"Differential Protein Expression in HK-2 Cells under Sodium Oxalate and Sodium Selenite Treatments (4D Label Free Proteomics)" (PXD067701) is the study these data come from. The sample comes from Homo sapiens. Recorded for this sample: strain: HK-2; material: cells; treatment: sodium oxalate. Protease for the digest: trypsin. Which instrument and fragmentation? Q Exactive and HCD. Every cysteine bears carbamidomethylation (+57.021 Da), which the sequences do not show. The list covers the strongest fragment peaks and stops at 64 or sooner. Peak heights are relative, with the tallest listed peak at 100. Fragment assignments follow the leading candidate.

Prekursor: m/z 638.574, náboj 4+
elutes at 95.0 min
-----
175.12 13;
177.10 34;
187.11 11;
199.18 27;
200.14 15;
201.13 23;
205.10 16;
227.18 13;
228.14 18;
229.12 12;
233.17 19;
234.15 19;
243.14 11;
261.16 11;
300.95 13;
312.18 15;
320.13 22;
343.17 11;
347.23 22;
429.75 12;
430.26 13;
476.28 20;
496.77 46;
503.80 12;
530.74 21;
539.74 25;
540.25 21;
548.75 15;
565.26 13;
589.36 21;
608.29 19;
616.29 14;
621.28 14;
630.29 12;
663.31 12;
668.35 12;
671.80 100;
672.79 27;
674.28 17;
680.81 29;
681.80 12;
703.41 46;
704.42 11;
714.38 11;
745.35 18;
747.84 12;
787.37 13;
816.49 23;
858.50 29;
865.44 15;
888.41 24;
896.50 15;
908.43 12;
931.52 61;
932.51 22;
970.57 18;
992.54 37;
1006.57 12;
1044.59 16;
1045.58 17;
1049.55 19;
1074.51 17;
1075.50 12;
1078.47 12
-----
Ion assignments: 234.15 y2 +SK, 347.23 y3 +L, 476.28 y4 +E, 589.36 y5 +L, 703.41 y6 +N, 816.49 y7 +L, 931.52 y8 +D, 1044.59 y9 +L, 228.14 b2 +NL, 745.35 b6, 548.75 b9^2+ +YST, 680.81 b11^2+ +YT, 1078.47 b9-18, 539.74 b9-18^2+, 621.28 b10-18^2+, 671.80 b11-18^2+, 200.14 a2, 343.17 int. DLN, 1045.58 y9 M+1
Proposed peptide: NLQHHDYSTYTFLDLNLELSK (0.99)
Calculated mass: 2550.2391 Da; Explained intensity: 39%; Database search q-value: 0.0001; From protein: NADH dehydrogenase [ubiquinone] flavoprotein 3, mitochondrial (NDUFV3, P56181); Position in protein: 73-93; Organism: Homo sapiens; Observed mass: 2550.267 Da; Residues whose order the peaks leave open: N1-L2, Q3-D6, Y7-T9, Y10-T11, S20-K21